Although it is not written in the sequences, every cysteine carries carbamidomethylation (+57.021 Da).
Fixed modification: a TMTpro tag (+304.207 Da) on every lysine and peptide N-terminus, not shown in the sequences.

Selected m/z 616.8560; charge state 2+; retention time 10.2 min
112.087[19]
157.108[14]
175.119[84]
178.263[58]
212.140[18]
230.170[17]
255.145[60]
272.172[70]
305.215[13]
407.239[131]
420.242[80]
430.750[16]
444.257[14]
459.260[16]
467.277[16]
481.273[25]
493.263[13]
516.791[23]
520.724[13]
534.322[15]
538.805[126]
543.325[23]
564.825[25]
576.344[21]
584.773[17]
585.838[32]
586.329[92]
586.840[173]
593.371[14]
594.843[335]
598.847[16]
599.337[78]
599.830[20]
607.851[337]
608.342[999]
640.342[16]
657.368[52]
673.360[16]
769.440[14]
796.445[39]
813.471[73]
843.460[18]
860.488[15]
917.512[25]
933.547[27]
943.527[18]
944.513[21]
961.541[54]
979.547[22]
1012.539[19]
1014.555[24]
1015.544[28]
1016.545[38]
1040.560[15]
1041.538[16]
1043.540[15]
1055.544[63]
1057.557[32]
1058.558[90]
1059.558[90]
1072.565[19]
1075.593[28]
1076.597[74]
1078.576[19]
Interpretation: DRNVATPR
ID confidence: firm, 99%
Calculated monoisotopic mass: 1231.6958 Da | Precursor mass error: +1.4 ppm | Bond coverage: 7 of 7 | Stretches of unproven order: none
What each peak is:
* 608.34 = precursor-NH3++
* 607.85 = precursor-H2O++
* 407.24 = y7++
* 175.12 = y1
* 420.24 = b1
* 813.47 = y7
* 272.17 = y2
* 255.15 = y2-NH3
* 961.54 = b6
* 657.37 = y6
* 796.45 = y7-NH3
* 933.55 = a6
* 481.27 = b6++
* 543.33 = y5
* 944.51 = b6-NH3
* 576.34 = b2
* 112.09 = immonium R-NH3
* 843.46 = b5-NH3
* 943.53 = b6-H2O
* 430.75 = b5++
* 673.36 = b3-NH3
* 640.34 = y6-NH3
* 860.49 = b5
* 444.26 = y4
* 157.11 = y1-H2O
* 305.22 = tag ion

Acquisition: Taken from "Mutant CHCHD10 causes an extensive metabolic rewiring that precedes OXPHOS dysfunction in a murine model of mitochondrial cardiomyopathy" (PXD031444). Taxon: Mus musculus. Sample conditions: material: heart. Proteins were subjected to digestion with trypsin. Fragmentation by HCD; spectra measured on Orbitrap Fusion Lumos.